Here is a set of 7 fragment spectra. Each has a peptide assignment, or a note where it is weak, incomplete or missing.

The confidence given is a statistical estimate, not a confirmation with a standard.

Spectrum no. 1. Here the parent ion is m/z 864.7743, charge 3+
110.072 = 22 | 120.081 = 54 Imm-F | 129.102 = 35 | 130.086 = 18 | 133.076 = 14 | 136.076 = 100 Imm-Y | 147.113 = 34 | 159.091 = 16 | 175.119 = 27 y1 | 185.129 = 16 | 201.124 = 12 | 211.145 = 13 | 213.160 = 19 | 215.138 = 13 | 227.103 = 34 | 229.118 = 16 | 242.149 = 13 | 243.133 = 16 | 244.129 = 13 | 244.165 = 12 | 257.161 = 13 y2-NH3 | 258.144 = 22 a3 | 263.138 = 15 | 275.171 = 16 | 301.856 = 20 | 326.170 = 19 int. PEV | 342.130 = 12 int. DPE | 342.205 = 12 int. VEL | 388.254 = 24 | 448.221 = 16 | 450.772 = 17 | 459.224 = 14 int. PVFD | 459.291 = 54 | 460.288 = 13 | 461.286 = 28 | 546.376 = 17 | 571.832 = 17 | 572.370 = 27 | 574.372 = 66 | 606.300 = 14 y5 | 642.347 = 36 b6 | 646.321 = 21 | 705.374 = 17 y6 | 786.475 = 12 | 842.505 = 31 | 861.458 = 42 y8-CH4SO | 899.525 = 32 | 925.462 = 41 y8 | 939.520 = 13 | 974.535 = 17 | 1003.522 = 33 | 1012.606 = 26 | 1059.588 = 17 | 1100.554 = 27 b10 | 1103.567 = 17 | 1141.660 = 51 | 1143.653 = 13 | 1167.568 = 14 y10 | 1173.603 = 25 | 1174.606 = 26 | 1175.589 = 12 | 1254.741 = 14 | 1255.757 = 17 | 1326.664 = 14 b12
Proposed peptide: ADVDKLPVFDPEVELGYVM[+15.9949]NAVR
How sure: fairly high, 85%
Elemental formula: C116H182N28O37S | Error: +2.7 ppm | Matched intensity: 32% | Cleavages seen: 8 of 22 | Observed mass: 2591.301 Da

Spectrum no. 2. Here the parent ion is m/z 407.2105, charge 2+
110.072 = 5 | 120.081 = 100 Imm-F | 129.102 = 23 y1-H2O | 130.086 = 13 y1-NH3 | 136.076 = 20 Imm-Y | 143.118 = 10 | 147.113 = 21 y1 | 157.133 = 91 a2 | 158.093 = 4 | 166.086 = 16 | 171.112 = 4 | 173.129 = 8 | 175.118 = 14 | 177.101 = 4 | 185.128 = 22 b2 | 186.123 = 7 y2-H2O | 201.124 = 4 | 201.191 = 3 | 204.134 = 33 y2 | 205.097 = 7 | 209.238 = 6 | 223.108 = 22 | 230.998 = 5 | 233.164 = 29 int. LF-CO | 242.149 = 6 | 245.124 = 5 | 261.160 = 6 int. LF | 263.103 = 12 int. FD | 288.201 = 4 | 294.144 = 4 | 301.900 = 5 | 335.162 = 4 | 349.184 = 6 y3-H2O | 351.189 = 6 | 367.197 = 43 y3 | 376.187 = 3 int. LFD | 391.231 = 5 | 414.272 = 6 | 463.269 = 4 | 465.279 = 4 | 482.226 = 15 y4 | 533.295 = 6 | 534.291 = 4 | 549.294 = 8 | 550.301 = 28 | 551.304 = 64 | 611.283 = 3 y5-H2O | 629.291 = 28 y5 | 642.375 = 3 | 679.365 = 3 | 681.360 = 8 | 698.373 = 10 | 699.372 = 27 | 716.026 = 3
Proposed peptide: ALFDYGK
How sure: fairly high, 90%
Elemental formula: C39H56N8O11 | Error: -0.5 ppm | Matched intensity: 59% | Cleavages seen: 5 of 6 | Observed mass: 812.406 Da

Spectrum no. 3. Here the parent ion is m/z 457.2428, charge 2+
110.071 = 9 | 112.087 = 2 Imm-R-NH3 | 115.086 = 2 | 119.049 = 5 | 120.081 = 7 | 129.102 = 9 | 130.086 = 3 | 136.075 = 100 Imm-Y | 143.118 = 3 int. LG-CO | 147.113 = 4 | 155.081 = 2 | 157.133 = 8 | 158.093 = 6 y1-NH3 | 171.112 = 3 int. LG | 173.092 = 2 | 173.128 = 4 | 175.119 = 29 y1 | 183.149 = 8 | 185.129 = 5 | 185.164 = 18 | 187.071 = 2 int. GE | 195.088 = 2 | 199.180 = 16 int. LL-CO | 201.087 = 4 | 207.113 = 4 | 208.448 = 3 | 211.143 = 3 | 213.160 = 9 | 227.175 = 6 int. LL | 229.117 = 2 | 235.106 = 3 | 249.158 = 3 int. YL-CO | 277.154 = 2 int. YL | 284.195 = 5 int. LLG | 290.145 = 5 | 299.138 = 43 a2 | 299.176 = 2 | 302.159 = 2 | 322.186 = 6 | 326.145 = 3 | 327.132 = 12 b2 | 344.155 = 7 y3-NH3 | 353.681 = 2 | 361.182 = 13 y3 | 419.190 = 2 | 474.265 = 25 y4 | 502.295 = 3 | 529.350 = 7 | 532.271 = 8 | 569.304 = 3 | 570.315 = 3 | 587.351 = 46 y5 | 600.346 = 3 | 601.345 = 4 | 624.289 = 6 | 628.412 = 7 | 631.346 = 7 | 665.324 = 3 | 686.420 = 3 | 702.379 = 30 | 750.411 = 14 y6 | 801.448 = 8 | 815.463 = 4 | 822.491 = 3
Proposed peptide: YYLLGER
How sure: fairly high, 85%
Elemental formula: C43H64N10O12 | Error: +0.6 ppm | Matched intensity: 59% | Cleavages seen: 5 of 6 | Observed mass: 912.471 Da

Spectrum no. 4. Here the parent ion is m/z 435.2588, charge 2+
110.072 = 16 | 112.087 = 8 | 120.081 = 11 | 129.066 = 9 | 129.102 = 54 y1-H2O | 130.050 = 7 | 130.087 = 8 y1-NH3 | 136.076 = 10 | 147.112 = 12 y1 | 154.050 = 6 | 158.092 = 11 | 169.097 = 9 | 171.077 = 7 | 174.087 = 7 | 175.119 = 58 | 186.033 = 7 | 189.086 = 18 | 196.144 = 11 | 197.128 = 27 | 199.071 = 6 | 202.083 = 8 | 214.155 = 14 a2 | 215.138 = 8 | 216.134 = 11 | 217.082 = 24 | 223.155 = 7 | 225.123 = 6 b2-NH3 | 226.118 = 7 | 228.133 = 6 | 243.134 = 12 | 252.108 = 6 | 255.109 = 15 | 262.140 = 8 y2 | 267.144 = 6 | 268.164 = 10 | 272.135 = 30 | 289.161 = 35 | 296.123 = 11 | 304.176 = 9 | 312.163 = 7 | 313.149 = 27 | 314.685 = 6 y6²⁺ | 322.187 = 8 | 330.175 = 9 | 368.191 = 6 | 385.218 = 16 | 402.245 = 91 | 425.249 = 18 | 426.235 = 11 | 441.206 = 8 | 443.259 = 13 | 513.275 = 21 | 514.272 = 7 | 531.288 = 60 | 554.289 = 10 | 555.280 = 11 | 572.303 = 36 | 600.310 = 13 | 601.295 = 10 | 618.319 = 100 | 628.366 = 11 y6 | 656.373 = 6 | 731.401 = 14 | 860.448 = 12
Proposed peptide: QLPAVVDK
How sure: very low, 35%
Observed mass: 868.503 Da

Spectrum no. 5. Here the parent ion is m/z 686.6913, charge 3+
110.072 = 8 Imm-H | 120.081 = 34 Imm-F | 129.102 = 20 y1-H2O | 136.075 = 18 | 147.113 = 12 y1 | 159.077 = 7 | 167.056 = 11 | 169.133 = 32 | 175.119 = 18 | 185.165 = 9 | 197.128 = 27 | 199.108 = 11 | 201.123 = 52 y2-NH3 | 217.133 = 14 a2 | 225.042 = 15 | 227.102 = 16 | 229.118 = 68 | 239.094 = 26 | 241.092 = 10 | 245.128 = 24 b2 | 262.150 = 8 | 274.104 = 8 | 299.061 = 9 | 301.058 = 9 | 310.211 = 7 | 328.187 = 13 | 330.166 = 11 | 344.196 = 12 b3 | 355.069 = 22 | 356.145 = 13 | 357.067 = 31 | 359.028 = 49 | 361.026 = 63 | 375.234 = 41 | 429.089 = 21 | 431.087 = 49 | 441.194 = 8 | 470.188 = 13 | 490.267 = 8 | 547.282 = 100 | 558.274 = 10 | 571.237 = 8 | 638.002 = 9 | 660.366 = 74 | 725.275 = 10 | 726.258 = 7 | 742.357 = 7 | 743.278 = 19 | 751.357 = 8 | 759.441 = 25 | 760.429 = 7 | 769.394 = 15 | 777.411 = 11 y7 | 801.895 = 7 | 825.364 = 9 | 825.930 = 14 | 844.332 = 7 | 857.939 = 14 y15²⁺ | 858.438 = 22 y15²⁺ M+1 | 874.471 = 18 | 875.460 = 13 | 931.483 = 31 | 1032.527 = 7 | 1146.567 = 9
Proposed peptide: FPVISEDKDHIEGILM[+15.9949]AK
How sure: very low, 35%
Observed mass: 2057.052 Da

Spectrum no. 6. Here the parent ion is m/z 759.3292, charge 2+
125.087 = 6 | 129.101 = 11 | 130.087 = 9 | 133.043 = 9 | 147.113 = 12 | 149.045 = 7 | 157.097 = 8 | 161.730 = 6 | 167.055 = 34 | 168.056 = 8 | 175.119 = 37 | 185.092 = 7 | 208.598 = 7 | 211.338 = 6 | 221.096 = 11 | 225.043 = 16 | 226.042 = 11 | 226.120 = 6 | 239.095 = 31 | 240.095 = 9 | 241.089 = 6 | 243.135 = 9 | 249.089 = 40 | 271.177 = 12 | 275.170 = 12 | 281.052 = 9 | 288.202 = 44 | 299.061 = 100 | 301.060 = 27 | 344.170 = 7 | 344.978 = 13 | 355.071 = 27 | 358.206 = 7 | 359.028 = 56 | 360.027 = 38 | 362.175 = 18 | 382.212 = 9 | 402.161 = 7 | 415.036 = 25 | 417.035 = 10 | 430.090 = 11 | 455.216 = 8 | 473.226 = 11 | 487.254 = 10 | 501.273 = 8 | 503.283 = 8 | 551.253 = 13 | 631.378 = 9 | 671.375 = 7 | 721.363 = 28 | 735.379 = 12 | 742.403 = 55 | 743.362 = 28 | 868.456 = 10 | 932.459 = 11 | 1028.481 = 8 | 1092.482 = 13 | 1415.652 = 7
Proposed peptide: unidentified
Observed mass: 1516.644 Da

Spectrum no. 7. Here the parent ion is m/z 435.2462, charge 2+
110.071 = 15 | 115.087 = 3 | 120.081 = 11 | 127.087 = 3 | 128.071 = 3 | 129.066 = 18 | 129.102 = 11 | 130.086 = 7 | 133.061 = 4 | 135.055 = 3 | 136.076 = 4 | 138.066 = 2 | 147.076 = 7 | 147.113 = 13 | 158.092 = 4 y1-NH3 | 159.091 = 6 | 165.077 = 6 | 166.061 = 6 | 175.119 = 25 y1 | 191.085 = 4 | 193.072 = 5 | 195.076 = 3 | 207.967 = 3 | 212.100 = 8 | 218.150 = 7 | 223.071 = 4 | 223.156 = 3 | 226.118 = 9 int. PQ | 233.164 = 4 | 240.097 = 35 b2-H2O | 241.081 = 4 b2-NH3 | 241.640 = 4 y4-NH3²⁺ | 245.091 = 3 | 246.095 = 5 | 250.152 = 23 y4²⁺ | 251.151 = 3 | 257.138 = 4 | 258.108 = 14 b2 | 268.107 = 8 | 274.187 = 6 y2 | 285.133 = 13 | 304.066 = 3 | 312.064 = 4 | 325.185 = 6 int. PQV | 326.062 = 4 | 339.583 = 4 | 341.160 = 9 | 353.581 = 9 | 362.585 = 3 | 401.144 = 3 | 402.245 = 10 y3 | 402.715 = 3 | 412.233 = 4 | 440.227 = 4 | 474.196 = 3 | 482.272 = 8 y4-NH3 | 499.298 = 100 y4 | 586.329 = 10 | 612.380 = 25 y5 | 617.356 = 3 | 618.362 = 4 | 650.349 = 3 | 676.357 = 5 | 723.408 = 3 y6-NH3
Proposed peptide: EQLPQVR
How sure: fairly high, 90%
Elemental formula: C37H64N12O12 | Error: +1.4 ppm | Matched intensity: 50% | Cleavages seen: 5 of 6 | Observed mass: 868.478 Da

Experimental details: Digestion: trypsin. Data were collected with HCD fragmentation on Q Exactive.